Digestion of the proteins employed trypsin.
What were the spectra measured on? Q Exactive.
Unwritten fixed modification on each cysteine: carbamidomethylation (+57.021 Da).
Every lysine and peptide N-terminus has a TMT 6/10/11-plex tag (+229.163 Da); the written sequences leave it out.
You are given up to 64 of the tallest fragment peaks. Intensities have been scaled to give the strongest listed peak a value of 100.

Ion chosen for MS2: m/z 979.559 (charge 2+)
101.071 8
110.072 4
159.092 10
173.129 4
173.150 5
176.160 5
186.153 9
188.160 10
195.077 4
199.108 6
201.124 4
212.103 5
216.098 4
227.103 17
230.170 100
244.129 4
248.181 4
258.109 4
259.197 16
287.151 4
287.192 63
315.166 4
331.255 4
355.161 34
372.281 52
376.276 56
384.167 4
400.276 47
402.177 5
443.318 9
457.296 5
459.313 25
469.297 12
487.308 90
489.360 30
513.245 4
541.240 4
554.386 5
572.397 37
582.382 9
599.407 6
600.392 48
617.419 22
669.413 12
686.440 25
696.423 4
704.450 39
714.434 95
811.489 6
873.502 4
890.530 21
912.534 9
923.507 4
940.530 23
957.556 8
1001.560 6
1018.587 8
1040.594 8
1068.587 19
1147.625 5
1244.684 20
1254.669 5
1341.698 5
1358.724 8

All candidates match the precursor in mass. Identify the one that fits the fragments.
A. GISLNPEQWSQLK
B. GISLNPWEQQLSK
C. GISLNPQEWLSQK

A, that is, GISLNPEQWSQLK. Matches among the b and y ions: 19 for A, 12 for B and 14 for C.

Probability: 99%
Assignments: whole tag 230.170, b5 714.434, b3 487.308, b1 287.192, y1 376.276, a2 372.281, b4 600.392, b2 400.276, y4 704.450, a4 572.397, internal PEQ 355.161, y2 489.360, a3 459.313, y4-H2O 686.440, b7 940.530, y3 617.419, y5 890.530, y8 1244.684, b8 1068.587, internal PE 227.103, a1 259.197, b3-H2O 469.297, immonium W 159.092, b4-H2O 582.382, a7 912.534, a8 1040.594, y6 1018.587, y9 1358.724, immonium Q 101.071, y3-H2O 599.407, internal PE-CO 199.108, y6-NH3 1001.560, b6 811.489, b10 1341.698, internal QWS 402.177, b9 1254.669, internal NP 212.103, y7 1147.625, internal EQ 258.109, internal SQ 216.098, y5-NH3 873.502, internal IS 201.124, b7-NH3 923.507, internal PEQW 541.240, internal IS-CO 173.129, b5-H2O 696.423, internal QWS-H2O 384.167, internal SLN 315.166